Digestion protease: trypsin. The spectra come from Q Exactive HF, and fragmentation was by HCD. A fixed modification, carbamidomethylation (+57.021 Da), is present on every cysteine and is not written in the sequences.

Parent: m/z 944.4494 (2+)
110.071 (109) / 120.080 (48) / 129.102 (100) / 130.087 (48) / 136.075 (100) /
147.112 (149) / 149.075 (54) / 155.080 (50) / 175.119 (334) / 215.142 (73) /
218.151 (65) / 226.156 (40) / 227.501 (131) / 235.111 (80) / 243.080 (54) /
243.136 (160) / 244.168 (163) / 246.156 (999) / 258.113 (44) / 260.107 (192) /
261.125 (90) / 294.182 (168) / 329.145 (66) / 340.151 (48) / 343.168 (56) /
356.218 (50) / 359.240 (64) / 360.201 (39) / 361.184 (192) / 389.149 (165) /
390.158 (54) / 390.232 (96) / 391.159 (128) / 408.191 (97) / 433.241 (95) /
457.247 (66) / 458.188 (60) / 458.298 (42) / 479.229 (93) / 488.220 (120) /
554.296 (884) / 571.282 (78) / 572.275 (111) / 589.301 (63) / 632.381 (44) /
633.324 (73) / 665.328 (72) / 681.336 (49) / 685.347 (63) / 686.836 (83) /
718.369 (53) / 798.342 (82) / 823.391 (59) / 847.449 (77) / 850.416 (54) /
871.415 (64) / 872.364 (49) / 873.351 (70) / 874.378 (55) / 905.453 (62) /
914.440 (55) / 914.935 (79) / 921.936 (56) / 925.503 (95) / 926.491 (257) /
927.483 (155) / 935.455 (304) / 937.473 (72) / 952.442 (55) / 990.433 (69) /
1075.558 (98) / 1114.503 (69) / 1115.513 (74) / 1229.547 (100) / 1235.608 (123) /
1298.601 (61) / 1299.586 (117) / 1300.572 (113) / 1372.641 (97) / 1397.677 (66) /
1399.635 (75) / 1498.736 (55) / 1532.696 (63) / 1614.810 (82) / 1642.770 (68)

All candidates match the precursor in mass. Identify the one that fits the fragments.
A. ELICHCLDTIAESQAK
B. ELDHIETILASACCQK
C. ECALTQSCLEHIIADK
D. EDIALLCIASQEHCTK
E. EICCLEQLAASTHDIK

Answer A: ELICHCLDTIAESQAK.

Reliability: confident
Annotated peaks: 110.07 -> imm. H; 129.10 -> y1-H2O; 130.09 -> y1-NH3; 147.11 -> y1; 215.14 -> a2; 218.15 -> y2; 243.14 -> b2; 356.22 -> b3; 433.24 -> y4; 633.32 -> y6; 686.84 -> y12++; 823.39 -> y14++; 847.45 -> y8; 871.42 -> y15-NH3++; 935.46 -> precursor-H2O++; 1075.56 -> y10; 1235.61 -> y11; 1372.64 -> y12; 1532.70 -> y13